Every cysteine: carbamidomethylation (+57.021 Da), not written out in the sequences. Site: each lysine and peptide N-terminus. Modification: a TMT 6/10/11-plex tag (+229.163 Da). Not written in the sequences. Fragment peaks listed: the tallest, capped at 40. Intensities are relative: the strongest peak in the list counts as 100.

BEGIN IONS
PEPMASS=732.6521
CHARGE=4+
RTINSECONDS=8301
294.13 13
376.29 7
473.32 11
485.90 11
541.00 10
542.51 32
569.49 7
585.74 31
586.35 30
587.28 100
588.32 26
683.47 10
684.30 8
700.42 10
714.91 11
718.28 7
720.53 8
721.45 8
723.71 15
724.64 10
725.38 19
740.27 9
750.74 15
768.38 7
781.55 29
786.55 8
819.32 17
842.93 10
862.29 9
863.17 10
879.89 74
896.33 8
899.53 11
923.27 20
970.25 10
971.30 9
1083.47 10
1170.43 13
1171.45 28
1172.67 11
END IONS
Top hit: VFEYMALSPVIPLTGGYCIPNK [almost certain]
Theoretical neutral mass: 2926.5742 Da | Precursor error: +1.7 ppm | Intensity explained: 67% | Bond coverage: 12 of 21 | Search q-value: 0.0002 | Protein: Mitochondrial potassium channel ATP-binding subunit (Abcb8, Q9CXJ4) | Position in protein: 427-448 | Taxon: Mus musculus
Marked peaks: {"376.29": "y1", "485.90": "b6++", "541.00": "y7++", "542.51": "b7++", "585.74": "b8++", "587.28": "y3", "588.32": "y3 isotope", "700.42": "y4", "725.38": "y11++", "740.27": "b11++ or a4", "768.38": "b4", "781.55": "y12++", "879.89": "y14++", "896.33": "b14++", "899.53": "b5", "923.27": "y15++", "970.25": "b6", "1083.47": "b7", "1170.43": "b8", "1171.45": "b19++"}

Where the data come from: Biological source: Mus musculus. Sample details: material: liver; strain: Collaborative Cross inbred strains (mixed); mixed: 10 Collaborative Cross mice of both sexes plus pooled reference channel. The sample was digested using trypsin. Fragmentation: CID; instrument: Orbitrap Fusion Lumos. Fragment m/z values are accurate only to about 0.5.